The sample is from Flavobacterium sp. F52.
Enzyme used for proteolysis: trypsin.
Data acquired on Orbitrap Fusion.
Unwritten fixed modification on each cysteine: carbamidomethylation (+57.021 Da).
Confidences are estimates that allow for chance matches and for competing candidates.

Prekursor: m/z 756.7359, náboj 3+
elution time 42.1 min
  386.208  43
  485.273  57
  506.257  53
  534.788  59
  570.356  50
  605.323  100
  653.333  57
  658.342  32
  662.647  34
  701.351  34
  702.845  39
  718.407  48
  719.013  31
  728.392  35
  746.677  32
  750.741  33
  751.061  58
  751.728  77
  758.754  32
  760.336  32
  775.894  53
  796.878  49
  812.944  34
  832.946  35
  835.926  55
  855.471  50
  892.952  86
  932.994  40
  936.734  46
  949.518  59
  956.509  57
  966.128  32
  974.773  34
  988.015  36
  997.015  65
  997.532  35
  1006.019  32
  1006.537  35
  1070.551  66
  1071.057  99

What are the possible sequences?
{"KENLIEVQNMITHLVTETR": "99%"}

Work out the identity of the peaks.
485.273 b4 | 506.257 y4 | 534.788 b9++ | 605.323 y5 | 718.407 y6 | 750.741 p-H2O+++ | 751.061 p-NH3+++ | 775.894 b13++ | 835.926 y14++ | 855.471 y7 | 956.509 y8 | 988.015 b17-H2O++ | 997.015 b17++ | 997.532 y17-NH3++ | 1006.019 y17++ | 1070.551 y18++ | 1071.057 y18++ M+1

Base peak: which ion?
The ion y5 accounts for m/z 605.323: the last 5 residues (VTETR), charge 1+.

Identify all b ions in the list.
b4, b9, b13 and b17.

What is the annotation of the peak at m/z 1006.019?
m/z 1006.019 is due to y17++, that is, the last 17 residues (NLIEVQNMITHLVTETR), charge 2+.

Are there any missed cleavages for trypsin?
The sequence shows 1: after K1.